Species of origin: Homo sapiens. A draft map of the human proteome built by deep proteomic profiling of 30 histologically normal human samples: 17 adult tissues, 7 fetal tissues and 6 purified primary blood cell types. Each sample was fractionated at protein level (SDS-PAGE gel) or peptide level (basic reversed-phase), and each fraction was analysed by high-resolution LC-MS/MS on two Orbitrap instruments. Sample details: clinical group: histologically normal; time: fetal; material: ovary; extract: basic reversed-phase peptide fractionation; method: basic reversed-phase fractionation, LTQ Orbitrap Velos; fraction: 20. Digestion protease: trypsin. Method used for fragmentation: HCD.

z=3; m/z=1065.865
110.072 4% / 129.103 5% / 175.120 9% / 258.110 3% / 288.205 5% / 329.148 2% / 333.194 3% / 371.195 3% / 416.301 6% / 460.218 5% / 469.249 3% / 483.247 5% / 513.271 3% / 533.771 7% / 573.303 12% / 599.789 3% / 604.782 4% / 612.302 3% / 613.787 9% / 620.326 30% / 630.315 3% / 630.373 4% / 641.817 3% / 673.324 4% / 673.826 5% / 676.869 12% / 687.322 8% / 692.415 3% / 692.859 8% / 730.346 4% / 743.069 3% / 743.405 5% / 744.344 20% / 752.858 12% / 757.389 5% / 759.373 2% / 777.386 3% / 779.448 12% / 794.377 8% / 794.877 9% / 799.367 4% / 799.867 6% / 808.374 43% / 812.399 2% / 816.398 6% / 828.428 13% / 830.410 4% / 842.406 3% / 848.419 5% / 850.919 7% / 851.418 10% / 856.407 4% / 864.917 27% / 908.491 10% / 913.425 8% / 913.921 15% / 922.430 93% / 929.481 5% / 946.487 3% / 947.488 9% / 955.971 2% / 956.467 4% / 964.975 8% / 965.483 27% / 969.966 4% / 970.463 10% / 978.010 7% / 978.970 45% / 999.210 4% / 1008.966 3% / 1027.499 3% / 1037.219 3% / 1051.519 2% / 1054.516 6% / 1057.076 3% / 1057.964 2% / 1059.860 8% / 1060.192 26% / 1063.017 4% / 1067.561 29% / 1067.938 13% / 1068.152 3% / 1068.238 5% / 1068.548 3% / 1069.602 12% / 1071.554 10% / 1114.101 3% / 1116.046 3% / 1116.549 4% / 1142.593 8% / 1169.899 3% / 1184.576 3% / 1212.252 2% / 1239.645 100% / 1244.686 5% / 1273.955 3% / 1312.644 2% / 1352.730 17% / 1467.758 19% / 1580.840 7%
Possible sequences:
  STDRLPSAHTC[Carbamidomethyl]FNQLDLPAYESFEKLR (99%)
Chemical formula: C140H215N39O45S | Share of listed intensity explained: 71% | Protein match: E3 ubiquitin-protein ligase HUWE1 (HUWE1, Q7Z6Z7) | Residues: 4331-4357 | Organism: Homo sapiens | Observed mass: 3194.573 Da | Order taken from the database: S1-R4, P6-S7, F23-E24
Annotated peaks:
1239.645  y10
922.430  b16²⁺
978.970  b17²⁺
808.374  b14²⁺
620.326  y10²⁺
864.917  b15²⁺
965.483  b9
1060.192  precursor-NH3³⁺
744.344  b13²⁺
1467.758  y12
1352.730  y11
913.921  b16-NH3²⁺
828.428  b8
676.869  y11²⁺
573.303  b5
779.448  y6
908.491  y7
1071.554  y8
970.463  b17-NH3²⁺
613.787  b11²⁺
175.120  y1
687.322  b12²⁺
1059.860  precursor-H2O³⁺
1142.593  y9
913.425  b16-H2O²⁺
533.771  b10²⁺
1580.840  y13
416.301  y3
799.867  b14-NH3²⁺
757.389  b7
483.247  b9²⁺
288.205  y2
460.218  b4
604.782  b11-H2O²⁺
856.407  b15-NH3²⁺
969.966  b17-H2O²⁺
1116.549  y18²⁺+i
1063.017  b19²⁺
799.367  b14-H2O²⁺
110.072  imm(H)
1184.576  y19²⁺
1027.499  b18²⁺
1116.046  y18²⁺
692.415  y5